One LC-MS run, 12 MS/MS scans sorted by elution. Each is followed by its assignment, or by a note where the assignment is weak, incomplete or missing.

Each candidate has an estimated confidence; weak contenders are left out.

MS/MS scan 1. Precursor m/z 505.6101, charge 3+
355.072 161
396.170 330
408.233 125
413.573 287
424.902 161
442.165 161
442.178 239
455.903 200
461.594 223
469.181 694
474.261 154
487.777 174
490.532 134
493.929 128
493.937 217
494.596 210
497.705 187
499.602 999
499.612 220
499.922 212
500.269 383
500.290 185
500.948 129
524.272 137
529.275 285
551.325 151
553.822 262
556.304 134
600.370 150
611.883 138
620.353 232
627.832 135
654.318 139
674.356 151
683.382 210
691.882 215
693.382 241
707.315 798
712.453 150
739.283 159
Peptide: EFHKEITARAAKN
Confidence in the match: 90%
Backbone bonds with an ion: 5 of 12
Peak identities: 396.170 [b3-H2O] | 413.573 [y11 3+] | 499.602 [p-H2O 3+] | 499.922 [p-NH3 3+] | 524.272 [b4-H2O] | 551.325 [y10 2+] | 627.832 [b11 2+] | 691.882 [b12 2+] | 693.382 [y12 2+]

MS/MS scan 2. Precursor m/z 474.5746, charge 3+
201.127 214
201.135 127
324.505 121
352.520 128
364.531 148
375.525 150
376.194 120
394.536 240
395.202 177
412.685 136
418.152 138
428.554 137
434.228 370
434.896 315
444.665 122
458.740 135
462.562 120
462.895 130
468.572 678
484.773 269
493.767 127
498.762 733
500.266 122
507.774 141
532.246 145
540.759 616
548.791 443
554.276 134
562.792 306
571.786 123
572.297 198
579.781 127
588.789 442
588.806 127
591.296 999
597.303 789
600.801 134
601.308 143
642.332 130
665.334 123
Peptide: EVIQRHNHQGFG
Confidence in the match: 90%
Backbone bonds with an ion: 4 of 11
Peak identities: 201.127 [a2] | 468.572 [p-H2O 3+] | 498.762 [b8-H2O 2+] | 507.774 [b8 2+] | 532.246 [y9-NH3 2+] | 540.759 [y9 2+] | 562.792 [b9-H2O 2+] | 571.786 [b9 2+] | 588.789 [y10-NH3 2+] | 591.296 [b10-H2O 2+] | 597.303 [y10 2+] | 665.334 [b11-NH3 2+]

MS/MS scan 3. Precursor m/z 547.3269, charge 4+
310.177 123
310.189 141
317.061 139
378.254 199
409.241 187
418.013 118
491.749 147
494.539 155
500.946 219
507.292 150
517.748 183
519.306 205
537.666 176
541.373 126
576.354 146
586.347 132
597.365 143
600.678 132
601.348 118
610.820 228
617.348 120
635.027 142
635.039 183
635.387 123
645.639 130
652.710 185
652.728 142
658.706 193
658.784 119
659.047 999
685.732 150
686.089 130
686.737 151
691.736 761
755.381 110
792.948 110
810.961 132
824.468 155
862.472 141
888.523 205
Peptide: LVAQKKLGKKTGEGFYKYK
Confidence in the match: 90%
Backbone bonds with an ion: 5 of 18
Peak identities: 310.177 [y2] | 610.820 [y10 2+] | 635.027 [y16 3+] | 658.706 [y17 3+] | 691.736 [y18 3+]

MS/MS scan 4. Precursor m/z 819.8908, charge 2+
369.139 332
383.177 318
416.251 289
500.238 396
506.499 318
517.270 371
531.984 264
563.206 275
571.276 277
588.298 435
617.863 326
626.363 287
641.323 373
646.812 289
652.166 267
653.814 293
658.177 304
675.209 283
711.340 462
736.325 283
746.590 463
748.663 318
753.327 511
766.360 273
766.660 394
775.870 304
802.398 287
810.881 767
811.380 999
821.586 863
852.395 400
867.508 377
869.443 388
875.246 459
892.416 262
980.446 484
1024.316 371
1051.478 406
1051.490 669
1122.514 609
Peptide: QSSTIAAQVHDGPQEA
Confidence in the match: 90%
Backbone bonds with an ion: 6 of 15
Peak identities: 500.238 [b5-NH3] | 517.270 [b5] | 571.276 [b6-NH3] | 588.298 [b6] | 641.323 [b7-H2O] | 646.812 [b13 2+] | 753.327 [y7] | 766.360 [b15-H2O 2+] | 810.881 [p-H2O 2+] | 811.380 [p-NH3 2+] | 852.395 [y8] | 869.443 [b9-NH3] | 980.446 [y9] | 1051.478 [y10] | 1122.514 [y11]

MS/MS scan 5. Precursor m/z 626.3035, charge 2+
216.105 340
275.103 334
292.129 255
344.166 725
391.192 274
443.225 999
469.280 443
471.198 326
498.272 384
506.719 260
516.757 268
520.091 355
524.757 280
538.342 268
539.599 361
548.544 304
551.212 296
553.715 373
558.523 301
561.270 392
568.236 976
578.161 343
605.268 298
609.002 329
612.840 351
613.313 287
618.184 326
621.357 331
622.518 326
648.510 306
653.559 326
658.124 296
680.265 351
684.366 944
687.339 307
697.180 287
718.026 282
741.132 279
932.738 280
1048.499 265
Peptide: SQQVLQYNSAN
Confidence in the match: 90%
Backbone bonds with an ion: 3 of 10
Peak identities: 443.225 [b4] | 469.280 [int(QQVL)] | 551.212 [y5-NH3] | 568.236 [y5] | 684.366 [b6] | 1048.499 [b9]

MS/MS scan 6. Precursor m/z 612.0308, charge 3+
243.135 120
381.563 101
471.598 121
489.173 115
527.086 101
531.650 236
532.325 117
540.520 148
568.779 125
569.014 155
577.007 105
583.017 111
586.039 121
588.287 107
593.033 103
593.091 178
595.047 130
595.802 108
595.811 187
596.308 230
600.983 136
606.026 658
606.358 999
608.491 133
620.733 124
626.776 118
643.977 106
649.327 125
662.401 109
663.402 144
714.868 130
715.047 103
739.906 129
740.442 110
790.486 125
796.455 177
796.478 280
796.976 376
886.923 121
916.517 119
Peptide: EIIKRFEQKGFRLVA
Confidence in the match: 90%
Backbone bonds with an ion: 3 of 14
Peak identities: 243.135 [b2] | 569.014 [y14 3+] | 606.026 [p-H2O 3+] | 606.358 [p-NH3 3+] | 662.401 [y6] | 796.478 [y13 2+] | 796.976 [y13 2+ isotope]

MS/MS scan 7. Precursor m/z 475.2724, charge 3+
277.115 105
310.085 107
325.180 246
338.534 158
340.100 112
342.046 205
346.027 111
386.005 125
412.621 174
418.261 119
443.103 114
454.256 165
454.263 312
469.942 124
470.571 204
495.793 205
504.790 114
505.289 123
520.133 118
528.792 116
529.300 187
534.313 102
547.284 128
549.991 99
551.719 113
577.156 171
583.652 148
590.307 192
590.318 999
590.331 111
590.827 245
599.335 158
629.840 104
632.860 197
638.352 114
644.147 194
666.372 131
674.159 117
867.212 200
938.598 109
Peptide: RASTLHLQTGNLL
Confidence in the match: 90%
Backbone bonds with an ion: 5 of 12
Peak identities: 325.180 [b6-NH3 2+] | 454.256 [b8 2+] | 495.793 [y9-H2O 2+] | 504.790 [b9 2+] | 505.289 [b9 2+ isotope] | 529.300 [b5] | 590.318 [b11 2+] | 638.352 [b12-NH3 2+] | 666.372 [b6]

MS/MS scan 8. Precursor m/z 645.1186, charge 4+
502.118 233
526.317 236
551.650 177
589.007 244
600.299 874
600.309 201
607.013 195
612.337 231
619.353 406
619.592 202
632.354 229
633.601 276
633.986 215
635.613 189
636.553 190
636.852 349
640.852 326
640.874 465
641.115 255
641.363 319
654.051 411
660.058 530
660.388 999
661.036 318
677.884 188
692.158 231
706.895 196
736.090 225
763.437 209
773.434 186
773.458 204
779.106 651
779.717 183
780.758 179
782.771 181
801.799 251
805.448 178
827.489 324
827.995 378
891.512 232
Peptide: NKELDPVQKLFVDKIREYKSK
Confidence in the match: 90%
Backbone bonds with an ion: 8 of 20
Peak identities: 526.317 [y8 2+] | 600.299 [b5] | 640.852 [p-NH3 4+] | 660.058 [y16 3+] | 660.388 [y16 3+ isotope] | 706.895 [y11 2+] | 736.090 [y18 3+] | 763.437 [y12 2+] | 779.106 [y19 3+] | 827.489 [y13 2+] | 827.995 [y13 2+ isotope] | 891.512 [y14 2+]

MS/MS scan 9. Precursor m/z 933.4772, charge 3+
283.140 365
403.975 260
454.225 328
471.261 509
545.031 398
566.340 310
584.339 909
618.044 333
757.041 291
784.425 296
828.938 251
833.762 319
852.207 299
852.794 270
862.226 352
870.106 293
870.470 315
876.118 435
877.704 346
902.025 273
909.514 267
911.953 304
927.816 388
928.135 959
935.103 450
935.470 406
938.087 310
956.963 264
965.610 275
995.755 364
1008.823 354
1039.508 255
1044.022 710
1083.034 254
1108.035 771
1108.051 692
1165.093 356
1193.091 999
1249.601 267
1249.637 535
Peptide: ATQIGIEWNMSPVGRVTPKEWRDQ
Confidence in the match: 60%
Peak identities: 283.140 [b3-H2O] | 454.225 [b5-NH3] | 471.261 [b5] | 566.340 [b6-H2O] | 584.339 [b6] | 784.425 [y13 2+] | 876.118 [y22 3+] | 911.953 [b17-H2O 2+] | 927.816 [p-NH3 3+] | 1108.035 [y18 2+] | 1193.091 [y20 2+] | 1249.637 [y21 2+]

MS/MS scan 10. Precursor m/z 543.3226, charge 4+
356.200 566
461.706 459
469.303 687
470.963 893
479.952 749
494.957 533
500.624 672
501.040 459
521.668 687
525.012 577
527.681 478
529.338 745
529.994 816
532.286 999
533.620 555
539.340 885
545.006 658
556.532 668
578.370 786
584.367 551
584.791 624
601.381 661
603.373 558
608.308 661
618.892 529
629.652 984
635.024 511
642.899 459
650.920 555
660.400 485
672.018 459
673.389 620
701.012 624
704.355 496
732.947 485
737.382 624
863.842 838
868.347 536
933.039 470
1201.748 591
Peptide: AGLMGAGIAQVSVDKGLKTLLK
Confidence in the match: 60%
Peak identities: 601.381 [y11 2+] | 650.920 [y12 2+] | 1201.748 [y11]

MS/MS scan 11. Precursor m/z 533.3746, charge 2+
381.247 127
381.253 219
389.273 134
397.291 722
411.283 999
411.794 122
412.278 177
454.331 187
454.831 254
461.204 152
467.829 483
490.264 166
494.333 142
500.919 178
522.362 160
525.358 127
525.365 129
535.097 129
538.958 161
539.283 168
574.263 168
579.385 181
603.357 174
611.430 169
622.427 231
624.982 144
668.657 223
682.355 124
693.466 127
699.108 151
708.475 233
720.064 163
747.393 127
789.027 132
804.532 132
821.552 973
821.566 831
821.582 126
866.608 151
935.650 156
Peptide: KAKLPLGLLL
Confidence in the match: 90%
Backbone bonds with an ion: 4 of 9
Peak identities: 381.247 [int(LPLG)] | 411.283 [b8 2+] | 467.829 [b9 2+] | 494.333 [int(PLGLL)] | 708.475 [b7] | 804.532 [b8-NH3] | 821.566 [b8] | 866.608 [y8]

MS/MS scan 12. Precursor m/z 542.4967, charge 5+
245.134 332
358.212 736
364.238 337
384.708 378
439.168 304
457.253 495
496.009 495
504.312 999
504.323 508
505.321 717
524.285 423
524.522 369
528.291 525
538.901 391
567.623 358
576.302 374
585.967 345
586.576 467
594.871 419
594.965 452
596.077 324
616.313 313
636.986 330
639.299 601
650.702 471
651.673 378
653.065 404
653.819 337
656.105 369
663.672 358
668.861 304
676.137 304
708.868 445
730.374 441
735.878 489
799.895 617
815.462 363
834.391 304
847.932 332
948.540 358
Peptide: AKEGDHLQISKEWFTAHIIPFLK
Confidence in the match: 55%
Peak identities: 504.323 [y4] | 528.291 [y22 5+] | 538.901 [p-H2O 5+] | 815.462 [y13 2+]

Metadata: This one is from Mus musculus. Experimental condition: material: liver; extract: endogenous peptide extract. No protease was used to prepare these peptides. Instrument | timsTOF HT.